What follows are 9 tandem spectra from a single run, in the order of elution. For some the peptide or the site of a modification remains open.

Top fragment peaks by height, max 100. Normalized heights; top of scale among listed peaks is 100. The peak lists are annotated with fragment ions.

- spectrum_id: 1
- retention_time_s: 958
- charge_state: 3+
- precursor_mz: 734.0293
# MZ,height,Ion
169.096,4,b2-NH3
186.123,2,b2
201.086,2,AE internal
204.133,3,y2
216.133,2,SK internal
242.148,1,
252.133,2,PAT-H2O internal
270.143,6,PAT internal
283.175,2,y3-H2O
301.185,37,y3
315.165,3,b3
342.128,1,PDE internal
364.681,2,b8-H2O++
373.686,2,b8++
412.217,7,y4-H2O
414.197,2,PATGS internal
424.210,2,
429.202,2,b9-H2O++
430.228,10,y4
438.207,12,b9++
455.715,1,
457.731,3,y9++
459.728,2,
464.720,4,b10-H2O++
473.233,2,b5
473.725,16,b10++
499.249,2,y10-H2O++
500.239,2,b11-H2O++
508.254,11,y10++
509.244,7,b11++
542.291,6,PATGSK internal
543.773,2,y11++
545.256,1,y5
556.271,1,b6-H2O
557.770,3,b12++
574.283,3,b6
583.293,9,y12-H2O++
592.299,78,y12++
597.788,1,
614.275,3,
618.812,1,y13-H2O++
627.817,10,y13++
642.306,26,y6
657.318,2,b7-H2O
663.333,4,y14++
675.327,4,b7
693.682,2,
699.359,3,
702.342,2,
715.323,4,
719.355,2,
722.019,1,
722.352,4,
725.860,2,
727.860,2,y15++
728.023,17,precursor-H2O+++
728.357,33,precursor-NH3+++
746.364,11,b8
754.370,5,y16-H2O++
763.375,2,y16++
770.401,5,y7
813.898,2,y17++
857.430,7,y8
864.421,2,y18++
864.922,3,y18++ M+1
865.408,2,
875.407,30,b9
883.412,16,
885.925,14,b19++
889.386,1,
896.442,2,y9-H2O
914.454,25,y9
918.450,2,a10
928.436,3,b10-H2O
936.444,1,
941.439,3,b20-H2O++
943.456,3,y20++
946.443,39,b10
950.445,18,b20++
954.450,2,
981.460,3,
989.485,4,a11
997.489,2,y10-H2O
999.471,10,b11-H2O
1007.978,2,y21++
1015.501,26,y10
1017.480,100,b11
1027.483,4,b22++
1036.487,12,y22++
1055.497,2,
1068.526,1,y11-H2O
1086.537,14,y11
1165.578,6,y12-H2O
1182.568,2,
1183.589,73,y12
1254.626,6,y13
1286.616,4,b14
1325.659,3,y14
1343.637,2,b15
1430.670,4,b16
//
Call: KGEGTTTAEAAPATGSKPDEPGK (very strong)
Formula: C91H150N26O37
Monoisotopic mass: 2199.0655 Da
Precursor mass error: +0.3 ppm
Matched intensity: 93%
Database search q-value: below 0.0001
From protein: Neuromodulin (GAP43, P17677)

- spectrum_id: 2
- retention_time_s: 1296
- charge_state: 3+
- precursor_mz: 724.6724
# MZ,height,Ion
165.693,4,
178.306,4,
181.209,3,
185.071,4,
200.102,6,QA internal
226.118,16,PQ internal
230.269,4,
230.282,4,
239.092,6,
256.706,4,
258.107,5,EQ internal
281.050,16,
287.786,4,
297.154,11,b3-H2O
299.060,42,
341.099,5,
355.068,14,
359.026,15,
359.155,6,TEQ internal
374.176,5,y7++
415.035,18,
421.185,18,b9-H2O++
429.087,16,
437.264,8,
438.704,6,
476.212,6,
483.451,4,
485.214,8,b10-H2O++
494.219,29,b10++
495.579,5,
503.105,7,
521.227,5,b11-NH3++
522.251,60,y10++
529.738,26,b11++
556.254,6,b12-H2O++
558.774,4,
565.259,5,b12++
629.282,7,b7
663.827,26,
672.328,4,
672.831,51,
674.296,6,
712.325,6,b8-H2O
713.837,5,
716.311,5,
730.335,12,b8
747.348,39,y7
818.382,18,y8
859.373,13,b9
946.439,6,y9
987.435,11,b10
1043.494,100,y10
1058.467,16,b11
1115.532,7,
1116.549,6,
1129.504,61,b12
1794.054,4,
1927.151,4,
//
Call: KGEGDAATEQAAPQAPASSEEK (strong)
Formula: C88H142N26O38
Monoisotopic mass: 2170.9978 Da
Precursor mass error: -1.1 ppm
Matched intensity: 61%
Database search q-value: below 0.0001
From protein: Neuromodulin (GAP43, P17677)

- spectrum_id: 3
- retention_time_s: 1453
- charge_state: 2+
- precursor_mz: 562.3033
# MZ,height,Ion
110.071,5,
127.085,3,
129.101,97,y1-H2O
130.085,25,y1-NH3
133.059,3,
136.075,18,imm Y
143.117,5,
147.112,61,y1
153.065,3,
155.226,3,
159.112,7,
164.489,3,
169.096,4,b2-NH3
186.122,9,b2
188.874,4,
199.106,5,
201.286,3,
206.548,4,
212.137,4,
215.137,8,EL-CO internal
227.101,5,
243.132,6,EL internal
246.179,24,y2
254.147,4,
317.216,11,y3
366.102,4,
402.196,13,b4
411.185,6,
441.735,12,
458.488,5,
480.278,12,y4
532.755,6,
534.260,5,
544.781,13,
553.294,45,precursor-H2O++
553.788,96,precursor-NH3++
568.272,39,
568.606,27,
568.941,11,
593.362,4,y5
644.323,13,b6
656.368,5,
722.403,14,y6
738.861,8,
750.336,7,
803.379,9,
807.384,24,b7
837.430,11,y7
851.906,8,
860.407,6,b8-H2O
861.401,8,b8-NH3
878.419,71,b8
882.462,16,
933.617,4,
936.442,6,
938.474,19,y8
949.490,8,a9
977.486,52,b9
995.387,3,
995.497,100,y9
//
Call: KGTDELYAVK (very strong)
Formula: C50H82N12O17
Monoisotopic mass: 1122.5921 Da
Precursor mass error: -0.0 ppm
Matched intensity: 75%
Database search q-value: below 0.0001
From protein: Protein kinase C beta type (PRKCB, P05771)

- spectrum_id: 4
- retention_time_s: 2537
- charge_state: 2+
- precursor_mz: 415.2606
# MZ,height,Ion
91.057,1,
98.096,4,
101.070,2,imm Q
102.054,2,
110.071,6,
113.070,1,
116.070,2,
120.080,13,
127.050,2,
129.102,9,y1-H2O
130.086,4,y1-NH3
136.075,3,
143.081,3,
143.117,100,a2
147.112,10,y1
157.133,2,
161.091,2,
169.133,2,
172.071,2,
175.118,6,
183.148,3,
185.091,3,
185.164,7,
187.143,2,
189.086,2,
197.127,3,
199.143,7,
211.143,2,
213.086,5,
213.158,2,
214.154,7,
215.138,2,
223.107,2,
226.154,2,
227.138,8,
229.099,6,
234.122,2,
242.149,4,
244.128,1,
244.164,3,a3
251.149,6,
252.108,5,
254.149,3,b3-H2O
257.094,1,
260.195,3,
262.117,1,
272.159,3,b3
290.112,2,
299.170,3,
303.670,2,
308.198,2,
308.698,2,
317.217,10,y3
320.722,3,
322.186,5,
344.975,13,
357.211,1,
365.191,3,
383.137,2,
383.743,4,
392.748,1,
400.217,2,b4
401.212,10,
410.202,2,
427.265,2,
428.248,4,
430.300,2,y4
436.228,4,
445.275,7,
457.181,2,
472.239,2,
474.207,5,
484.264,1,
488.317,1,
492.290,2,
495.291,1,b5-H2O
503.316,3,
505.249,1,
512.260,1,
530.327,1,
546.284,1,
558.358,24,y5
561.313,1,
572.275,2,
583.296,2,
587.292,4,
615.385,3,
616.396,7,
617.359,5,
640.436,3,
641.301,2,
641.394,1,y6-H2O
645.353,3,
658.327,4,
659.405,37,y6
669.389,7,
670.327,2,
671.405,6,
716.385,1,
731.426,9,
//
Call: GITQILGK (strong)
Formula: C37H68N10O11
Monoisotopic mass: 828.5069 Da
Precursor mass error: -0.3 ppm
Matched intensity: 42%
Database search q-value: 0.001
From protein: Uncharacterized protein C18orf63 (C18orf63, Q68DL7)

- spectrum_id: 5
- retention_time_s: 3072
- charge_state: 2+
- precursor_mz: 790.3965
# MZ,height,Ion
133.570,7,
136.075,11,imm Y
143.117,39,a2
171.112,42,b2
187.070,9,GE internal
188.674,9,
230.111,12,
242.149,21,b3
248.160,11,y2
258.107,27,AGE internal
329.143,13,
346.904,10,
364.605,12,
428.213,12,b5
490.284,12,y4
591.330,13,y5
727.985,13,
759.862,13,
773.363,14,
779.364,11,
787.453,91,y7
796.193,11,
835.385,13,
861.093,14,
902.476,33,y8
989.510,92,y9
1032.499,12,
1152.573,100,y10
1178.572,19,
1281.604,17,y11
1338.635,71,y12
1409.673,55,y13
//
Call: AVAGEYSDPVTLETK (very strong)
Formula: C69H110N16O26
Monoisotopic mass: 1578.7777 Da
Precursor mass error: +0.5 ppm
Matched intensity: 78%
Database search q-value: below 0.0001
From protein: FSD1-like protein (FSD1L, Q9BXM9)

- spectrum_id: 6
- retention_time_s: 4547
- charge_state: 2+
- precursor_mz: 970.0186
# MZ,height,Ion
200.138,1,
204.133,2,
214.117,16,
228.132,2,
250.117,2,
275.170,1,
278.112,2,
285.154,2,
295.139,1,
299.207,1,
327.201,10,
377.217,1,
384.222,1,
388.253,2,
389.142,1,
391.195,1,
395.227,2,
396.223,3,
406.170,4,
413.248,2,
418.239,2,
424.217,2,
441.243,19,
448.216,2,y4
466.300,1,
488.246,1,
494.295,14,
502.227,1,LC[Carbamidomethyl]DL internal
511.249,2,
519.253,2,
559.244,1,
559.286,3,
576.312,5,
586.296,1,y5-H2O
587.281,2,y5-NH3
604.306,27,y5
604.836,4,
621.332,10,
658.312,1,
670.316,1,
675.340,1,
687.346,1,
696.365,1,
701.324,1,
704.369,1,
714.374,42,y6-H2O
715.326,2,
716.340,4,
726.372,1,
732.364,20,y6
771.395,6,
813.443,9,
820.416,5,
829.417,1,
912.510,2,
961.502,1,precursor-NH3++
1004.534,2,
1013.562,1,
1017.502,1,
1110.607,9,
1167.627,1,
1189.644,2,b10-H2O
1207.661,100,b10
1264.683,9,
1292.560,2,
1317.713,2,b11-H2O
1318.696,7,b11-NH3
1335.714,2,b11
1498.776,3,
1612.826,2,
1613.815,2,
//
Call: VRLC[Carbamidomethyl]DLLSHLQRSGER (weak)

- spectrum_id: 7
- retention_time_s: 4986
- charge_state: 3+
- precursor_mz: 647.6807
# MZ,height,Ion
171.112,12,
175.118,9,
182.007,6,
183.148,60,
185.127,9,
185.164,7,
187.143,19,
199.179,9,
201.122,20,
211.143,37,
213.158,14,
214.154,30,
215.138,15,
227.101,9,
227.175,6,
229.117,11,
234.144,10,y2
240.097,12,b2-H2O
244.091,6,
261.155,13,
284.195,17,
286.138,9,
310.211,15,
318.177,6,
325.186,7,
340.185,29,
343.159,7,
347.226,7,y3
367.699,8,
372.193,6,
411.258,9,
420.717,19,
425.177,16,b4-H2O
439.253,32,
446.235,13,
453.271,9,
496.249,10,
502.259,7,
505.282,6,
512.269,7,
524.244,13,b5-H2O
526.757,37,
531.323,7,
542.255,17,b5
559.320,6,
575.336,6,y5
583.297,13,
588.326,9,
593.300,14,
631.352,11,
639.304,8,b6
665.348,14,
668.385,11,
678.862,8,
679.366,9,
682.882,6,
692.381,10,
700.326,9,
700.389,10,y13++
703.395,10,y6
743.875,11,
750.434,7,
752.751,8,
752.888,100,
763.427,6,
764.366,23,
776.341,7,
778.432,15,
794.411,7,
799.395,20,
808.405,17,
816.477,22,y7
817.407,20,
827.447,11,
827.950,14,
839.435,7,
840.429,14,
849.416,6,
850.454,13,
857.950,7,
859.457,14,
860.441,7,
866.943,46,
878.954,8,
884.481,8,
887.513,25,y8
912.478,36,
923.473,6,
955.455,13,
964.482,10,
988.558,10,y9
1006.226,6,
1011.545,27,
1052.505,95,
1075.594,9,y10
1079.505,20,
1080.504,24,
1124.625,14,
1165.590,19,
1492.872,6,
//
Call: EQGQVPLNSTALQDIISK (strong)
Formula: C83H141N23O30
Monoisotopic mass: 1940.0215 Da
Precursor mass error: -0.6 ppm
Matched intensity: 12%
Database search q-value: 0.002
From protein: Dystonin (DST, Q03001)

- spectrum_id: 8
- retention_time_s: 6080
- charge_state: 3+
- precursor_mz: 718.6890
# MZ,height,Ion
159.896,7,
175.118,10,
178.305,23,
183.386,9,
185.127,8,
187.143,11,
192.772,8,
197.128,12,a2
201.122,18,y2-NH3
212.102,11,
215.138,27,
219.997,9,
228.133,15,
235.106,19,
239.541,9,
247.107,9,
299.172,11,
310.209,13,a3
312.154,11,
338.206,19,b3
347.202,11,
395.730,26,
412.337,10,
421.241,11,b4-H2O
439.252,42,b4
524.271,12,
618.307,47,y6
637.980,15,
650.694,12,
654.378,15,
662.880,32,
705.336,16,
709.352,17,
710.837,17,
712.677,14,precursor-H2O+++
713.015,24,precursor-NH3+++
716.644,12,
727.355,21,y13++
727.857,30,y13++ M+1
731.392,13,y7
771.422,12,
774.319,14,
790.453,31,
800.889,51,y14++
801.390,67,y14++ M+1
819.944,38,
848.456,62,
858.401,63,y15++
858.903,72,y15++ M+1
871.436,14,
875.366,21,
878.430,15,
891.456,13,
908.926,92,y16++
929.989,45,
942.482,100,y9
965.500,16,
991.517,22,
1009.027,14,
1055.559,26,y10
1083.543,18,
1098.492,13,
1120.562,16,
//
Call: [Gln->pyro-Glu]-QLLTDFC[Carbamidomethyl]THLPNLPDSTAK (strong)
Formula: C95H148N24O31S
Monoisotopic mass: 2153.0463 Da
Precursor mass error: -0.5 ppm
Matched intensity: 49%
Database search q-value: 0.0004
From protein: COP9 signalosome complex subunit 4 (COPS4, Q9BT78)

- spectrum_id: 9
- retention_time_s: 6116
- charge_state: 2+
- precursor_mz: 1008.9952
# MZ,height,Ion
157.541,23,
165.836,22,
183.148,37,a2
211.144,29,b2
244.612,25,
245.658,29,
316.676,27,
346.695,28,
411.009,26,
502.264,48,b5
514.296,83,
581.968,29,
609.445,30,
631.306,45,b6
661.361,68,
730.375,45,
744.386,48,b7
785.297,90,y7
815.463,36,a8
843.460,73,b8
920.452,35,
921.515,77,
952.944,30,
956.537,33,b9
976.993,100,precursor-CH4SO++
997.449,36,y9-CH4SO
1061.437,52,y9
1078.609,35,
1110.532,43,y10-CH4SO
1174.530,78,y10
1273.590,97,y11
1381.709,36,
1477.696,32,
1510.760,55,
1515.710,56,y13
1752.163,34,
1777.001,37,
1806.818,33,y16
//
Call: LPAGYEIVLYISM[Oxidation]SDSDK (strong)
Formula: C90H141N19O31S
Monoisotopic mass: 2015.9762 Da
Precursor mass error: -0.2 ppm
Matched intensity: 54%
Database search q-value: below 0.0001
From protein: Protein-arginine deiminase type-2 (PADI2, Q9Y2J8)

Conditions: The sample was taken from Homo sapiens. Exploratory study of the proteome of neuromelanin granules and the surrounding substantia nigra tissue, isolated by laser microdissection from post-mortem brains of dementia with Lewy bodies cases and healthy controls. Global label-free data-dependent proteomics was validated by targeted parallel reaction monitoring. The digesting enzyme was trypsin. For these measurements the instrument was Orbitrap Fusion Lumos and fragmentation was done by HCD.